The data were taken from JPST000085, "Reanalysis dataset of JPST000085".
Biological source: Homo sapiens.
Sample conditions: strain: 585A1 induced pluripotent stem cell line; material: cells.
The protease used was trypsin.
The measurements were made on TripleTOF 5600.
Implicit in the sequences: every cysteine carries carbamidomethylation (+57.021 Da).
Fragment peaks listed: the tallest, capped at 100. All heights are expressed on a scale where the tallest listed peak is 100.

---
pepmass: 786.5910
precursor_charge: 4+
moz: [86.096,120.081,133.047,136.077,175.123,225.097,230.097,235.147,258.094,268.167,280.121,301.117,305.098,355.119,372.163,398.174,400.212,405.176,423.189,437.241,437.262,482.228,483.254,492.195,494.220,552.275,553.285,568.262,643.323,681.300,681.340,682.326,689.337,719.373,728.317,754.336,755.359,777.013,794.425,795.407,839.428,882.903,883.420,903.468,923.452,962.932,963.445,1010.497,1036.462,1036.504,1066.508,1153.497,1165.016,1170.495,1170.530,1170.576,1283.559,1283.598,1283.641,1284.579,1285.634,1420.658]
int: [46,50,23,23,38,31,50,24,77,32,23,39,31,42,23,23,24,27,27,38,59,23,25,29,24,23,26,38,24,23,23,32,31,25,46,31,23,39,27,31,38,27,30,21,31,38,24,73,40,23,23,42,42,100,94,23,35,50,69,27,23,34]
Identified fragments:
86.096 → imm(L/I)
120.081 → imm(F)
136.077 → imm(Y)
268.167 → internal PLG
301.117 → b3
398.174 → b4
492.195 → internal SPCF
494.220 → b5-NH3
552.275 → y4
568.262 → b6
728.317 → b7
754.336 → y12++
777.013 → y19+++
882.903 → y15++
923.452 → y7
962.932 → y16++
1010.497 → y8
1036.462 → y17++
1153.497 → y9-NH3
1165.016 → y19++
1170.495 → y9
1283.598 → y10
1420.658 → y11
Peptide: ADNPLGCSPCFCSGLSHLCSELEDYVR (99%)
Mods: only the fixed ones | Theoretical neutral mass: 3142.3253 Da | Matched intensity: 42% | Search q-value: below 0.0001 | Source protein: Laminin subunit alpha-1 (LAMA1, P25391) | Observed mass: 3142.335 Da